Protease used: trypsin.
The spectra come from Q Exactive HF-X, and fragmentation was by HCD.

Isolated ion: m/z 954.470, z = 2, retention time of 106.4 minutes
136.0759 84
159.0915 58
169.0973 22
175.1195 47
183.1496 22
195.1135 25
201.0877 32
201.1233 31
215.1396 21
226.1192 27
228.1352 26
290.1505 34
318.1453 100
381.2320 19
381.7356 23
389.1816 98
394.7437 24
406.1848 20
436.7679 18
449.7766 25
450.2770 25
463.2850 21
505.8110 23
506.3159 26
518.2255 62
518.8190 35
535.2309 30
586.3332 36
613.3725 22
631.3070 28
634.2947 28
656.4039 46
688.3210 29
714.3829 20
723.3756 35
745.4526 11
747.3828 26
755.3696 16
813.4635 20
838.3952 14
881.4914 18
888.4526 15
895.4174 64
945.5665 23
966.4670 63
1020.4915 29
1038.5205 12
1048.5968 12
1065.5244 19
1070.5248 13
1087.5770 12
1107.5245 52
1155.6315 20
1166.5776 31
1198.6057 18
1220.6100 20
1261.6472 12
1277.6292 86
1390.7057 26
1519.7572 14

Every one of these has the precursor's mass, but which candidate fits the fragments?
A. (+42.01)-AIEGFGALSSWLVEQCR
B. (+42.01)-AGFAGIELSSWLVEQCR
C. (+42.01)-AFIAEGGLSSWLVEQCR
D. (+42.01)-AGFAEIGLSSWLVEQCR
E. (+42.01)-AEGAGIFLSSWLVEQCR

D; (+42.01)-AGFAEIGLSSWLVEQCR. b and y ions matched: 10 for A, 13 for B, 12 for C, 17 for D and 10 for E.

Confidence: 99%
Explained peaks: 159.09: imm W, 175.12: y1, 201.09: internal AE, 201.12: internal LS, 290.15: a3, 318.15: b3, 389.18: b4, 406.18: y3, 518.23: b5, 535.23: y4, 631.31: b6, 634.29: y5, 688.32: b7, 747.38: y6, 888.45: b9, 1020.49: y8, 1107.52: y9, 1220.61: y10, 1277.63: y11, 1390.71: y12, 1519.76: y13